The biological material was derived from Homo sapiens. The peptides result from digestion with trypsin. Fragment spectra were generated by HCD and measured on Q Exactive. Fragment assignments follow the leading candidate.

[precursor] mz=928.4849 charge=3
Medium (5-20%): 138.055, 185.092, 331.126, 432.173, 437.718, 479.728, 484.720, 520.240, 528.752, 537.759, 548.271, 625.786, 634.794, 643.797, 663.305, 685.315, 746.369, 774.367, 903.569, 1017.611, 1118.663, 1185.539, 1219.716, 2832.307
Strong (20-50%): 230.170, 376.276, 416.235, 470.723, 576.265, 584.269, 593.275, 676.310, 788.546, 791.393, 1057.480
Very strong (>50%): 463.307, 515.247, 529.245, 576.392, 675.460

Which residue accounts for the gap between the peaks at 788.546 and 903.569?
Gap 115.023: aspartate (D), residue mass 115.027.

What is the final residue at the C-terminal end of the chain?
Residue: lysine (K).

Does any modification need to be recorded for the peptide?
Yes, it has a TMT 6/10/11-plex tag on the N-terminus, carbamidomethylation on C3, oxidation on M6 and a TMT 6/10/11-plex tag on K21.

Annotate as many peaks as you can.
y2 (463.307); y3 (576.392); y4 (675.460); y1 (376.276); intact tag (230.170); b3 (576.265); b2 (416.235); b8-CH4SO (1057.480); y5 (788.546); y8 (1118.663); b5 (774.367); y9 (1219.716); y6 (903.569); y7 (1017.611); internal-TTND (432.173); b9-CH4SO (1185.539); internal-TND (331.126); a3 (548.271); a5 (746.369)

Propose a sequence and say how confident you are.
* [+229.1629]-ADC[+57.0215]PTM[+15.9949]EAQTTLTTNDIVISK[+229.1629] 90%

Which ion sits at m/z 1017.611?
m/z 1017.611, ion y7, the last 7 residues (NDIVISK), charge 1+.

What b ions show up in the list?
b2, b3 and b5.

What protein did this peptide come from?
Protein Red (IK, Q13123), residues 261 to 281.

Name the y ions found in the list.
y1, y2, y3, y4, y5, y6, y7, y8 and y9.